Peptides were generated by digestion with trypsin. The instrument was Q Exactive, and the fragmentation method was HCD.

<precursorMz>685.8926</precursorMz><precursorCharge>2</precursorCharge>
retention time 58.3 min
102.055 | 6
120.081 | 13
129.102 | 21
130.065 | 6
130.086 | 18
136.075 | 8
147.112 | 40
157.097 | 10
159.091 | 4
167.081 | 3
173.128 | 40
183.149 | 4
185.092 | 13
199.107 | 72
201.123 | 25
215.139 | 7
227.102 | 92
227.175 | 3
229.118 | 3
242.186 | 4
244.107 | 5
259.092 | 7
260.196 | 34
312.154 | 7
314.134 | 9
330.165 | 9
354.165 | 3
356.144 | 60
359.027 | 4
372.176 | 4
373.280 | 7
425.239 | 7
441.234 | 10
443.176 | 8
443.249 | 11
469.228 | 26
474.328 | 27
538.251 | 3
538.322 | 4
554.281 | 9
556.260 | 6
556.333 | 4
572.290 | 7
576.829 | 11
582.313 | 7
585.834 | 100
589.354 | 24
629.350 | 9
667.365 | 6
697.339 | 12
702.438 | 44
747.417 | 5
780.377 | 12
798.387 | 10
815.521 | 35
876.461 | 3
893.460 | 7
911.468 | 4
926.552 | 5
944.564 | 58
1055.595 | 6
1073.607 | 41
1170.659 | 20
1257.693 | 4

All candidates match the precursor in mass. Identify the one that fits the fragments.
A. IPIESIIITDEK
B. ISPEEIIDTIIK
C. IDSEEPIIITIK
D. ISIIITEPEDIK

(B)

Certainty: 99%
Ions assigned:
  102.06 imm. E
  129.10 y1-H2O
  130.09 y1-NH3
  147.11 y1
  157.10 internal SP-CO
  167.08 internal SP-H2O
  173.13 a2
  185.09 internal SP
  199.11 internal PE-CO
  201.12 b2
  215.14 internal TI
  227.10 internal PE
  227.18 internal II
  229.12 internal ID
  242.19 y2-H2O
  259.09 internal EE
  260.20 y2
  312.15 internal IDT-H2O
  314.13 internal SPE
  330.17 internal IDT
  354.17 internal EEI-H2O
  356.14 internal PEE
  372.18 internal EEI
  373.28 y3
  443.18 internal SPEE
  443.25 internal IIDT
  469.23 internal PEEI
  474.33 y4
  538.25 b5-H2O
  556.26 b5
  576.83 y10-H2O++
  582.31 internal PEEII
  585.83 y10++
  589.35 y5
  629.35 y11++
  697.34 internal PEEIID
  702.44 y6
  815.52 y7
  926.55 y8-H2O
  944.56 y8
  1055.60 y9-H2O
  1073.61 y9
  1170.66 y10
  1257.69 y11